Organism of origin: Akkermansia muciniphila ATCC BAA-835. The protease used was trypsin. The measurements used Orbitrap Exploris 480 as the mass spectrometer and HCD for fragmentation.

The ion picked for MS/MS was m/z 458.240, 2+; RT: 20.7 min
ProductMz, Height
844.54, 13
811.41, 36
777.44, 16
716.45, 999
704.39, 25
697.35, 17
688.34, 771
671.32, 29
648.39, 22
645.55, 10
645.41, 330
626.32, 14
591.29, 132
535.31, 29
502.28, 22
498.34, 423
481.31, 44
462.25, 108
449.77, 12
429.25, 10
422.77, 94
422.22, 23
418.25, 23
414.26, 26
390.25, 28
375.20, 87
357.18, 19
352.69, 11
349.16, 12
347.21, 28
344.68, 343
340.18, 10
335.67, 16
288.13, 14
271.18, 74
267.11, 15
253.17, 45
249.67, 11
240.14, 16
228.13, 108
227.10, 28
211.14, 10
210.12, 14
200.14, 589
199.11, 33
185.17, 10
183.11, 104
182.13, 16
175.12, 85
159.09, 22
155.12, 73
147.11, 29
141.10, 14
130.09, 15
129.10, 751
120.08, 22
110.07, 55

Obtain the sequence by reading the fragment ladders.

For precursor m/z 458.240 and charge 2+: neutral mass 914.465 Da.

y ladder from the C-terminus, baseline water + proton = 19.018:
y1 175.12: +156.10 = R
y? 349.16: +174.04 = a gap consistent with A + C
y? 462.25: +113.09 = L/I
y? 591.29: +129.04 = E
y? 688.34: +97.05 = P
Spacing between the final y ion and MH+: 227.13 = a gap consistent with A + R, or L/I + N, or Q + V

Together the steps give <227.13>PEL<174.04>R, with each open stretch written as its mass. L is written for L/I.

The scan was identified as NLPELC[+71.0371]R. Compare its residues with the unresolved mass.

227.13: NL, 227.127 by calculation
174.04: C[+71.0371], 174.046 by calculation
Whole peptide: calculated 914.464 Da, measured 914.465.

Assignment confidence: 0.90
Peaks accounted for: 175.12 = y1 | 200.14 = a2 | 210.12 = b2-18 | 228.13 = b2 | 335.67 = y5-18^2 | 340.18 = int. LPE | 344.68 = y5^2 | 349.16 = y2 | 462.25 = y3 | 591.29 = y4 | 671.32 = y5-17 | 688.34 = y5